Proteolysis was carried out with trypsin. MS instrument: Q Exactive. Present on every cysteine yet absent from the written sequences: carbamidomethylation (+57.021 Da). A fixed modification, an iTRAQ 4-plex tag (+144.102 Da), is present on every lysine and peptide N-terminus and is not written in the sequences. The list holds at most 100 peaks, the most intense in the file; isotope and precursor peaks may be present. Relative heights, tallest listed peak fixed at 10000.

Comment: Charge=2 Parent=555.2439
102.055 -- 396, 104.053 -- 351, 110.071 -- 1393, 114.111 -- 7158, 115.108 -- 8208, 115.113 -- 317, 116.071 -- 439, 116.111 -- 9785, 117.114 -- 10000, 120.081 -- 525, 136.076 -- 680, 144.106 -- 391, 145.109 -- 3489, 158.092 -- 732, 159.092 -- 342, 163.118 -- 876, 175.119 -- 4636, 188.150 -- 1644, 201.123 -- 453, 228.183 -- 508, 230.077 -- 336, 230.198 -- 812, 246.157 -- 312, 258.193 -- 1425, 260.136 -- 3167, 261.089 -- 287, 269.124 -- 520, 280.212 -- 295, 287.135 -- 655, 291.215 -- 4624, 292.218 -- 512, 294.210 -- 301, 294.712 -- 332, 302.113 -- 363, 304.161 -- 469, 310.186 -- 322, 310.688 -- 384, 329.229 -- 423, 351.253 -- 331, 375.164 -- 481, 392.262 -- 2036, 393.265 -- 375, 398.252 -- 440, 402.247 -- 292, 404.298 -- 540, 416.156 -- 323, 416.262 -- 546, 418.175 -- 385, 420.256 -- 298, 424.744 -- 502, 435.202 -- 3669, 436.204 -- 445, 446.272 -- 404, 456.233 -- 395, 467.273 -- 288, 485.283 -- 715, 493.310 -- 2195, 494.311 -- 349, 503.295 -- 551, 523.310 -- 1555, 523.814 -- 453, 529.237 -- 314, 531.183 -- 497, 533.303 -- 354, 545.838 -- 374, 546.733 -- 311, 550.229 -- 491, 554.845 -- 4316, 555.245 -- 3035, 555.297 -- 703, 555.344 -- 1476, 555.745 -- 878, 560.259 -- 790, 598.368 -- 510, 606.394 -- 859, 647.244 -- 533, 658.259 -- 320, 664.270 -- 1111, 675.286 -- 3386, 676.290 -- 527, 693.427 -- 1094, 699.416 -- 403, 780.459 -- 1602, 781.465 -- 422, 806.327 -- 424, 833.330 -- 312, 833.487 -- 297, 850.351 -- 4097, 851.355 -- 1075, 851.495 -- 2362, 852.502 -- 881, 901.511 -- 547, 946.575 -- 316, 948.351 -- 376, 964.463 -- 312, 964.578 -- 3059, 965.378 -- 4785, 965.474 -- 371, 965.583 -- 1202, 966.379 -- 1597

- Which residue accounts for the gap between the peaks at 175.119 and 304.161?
  The residue mass of glutamate (E) is 129.043, which matches the gap of 129.042.

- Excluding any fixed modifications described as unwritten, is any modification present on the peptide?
  No, none to report.

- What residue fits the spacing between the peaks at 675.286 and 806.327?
  Gap of 131.041 observed, consistent with residue mass 131.040 for methionine (M).

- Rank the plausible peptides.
  1) DWNDMER | 99%

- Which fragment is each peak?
  y1 175.119; y2 304.161; y3 435.202; y4 550.229; y5 664.270; y6 850.351; b1 260.136; b3 560.259; b4 675.286; b5 806.327; y1-17 158.092; y2-17 287.135; y3-17 418.175; y5-17 647.244; y6-17 833.330; b4-17 658.259; parent-17^2 546.733; parent^2 555.245; WND internal 416.156; immonium E 102.055; immonium M 104.053; immonium W 159.092; cleaved tag 145.109; reporter ion 114.111; reporter ion 115.108; reporter ion 115.113; reporter ion 116.111; reporter ion 117.114; y3 iso1 436.204; parent^2 iso1 555.745; b4 iso1 676.290; y6 iso1 851.355

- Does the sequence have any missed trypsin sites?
  No missed cleavages.